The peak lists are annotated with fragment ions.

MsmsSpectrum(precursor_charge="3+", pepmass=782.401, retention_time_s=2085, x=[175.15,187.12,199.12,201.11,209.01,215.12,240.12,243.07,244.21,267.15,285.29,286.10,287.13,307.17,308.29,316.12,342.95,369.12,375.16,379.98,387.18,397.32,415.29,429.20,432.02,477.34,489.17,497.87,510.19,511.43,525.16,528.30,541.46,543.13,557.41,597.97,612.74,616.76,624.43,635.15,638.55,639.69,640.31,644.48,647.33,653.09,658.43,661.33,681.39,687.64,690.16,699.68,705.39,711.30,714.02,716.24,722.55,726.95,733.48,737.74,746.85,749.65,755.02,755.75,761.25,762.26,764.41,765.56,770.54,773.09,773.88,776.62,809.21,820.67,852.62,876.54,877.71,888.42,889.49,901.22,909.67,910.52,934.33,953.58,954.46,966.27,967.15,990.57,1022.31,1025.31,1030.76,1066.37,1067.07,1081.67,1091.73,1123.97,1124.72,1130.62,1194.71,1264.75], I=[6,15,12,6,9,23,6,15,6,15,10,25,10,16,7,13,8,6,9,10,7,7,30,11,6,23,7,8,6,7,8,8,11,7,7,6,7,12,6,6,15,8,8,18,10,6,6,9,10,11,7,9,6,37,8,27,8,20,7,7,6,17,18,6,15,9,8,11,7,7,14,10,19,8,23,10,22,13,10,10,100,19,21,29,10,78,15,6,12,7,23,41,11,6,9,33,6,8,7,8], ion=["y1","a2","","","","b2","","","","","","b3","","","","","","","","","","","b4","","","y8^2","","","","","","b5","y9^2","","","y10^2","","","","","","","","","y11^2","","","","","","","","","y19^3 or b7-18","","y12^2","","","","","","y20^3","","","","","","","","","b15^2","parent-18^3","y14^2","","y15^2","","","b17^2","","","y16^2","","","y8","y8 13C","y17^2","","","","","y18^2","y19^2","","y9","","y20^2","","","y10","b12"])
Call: VDAEINSSVHVLKPGQTM(ox)TFR
P(correct): 99%
Calculated monoisotopic mass: 2344.1845 Da
Bond coverage: 15 of 20
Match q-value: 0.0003
Species: Ruminiclostridium cellulolyticum
Neutral mass: 2344.181 Da

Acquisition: Sample conditions: organism: Ruminiclostridium cellulolyticum + Desulfovibrio vulgaris + Methanospirillum hungatei + Methanosaeta concilii; strain: H10 + Hildenborough + JF-1 + GP6; material: cells (quad-culture cell pellet); medium: modified VM medium with 10 g/L cellulose. enzyme=trypsin. The spectra come from LTQ Orbitrap Elite, and fragmentation was by HCD. Expect fragment mass errors of up to 0.5 m/z.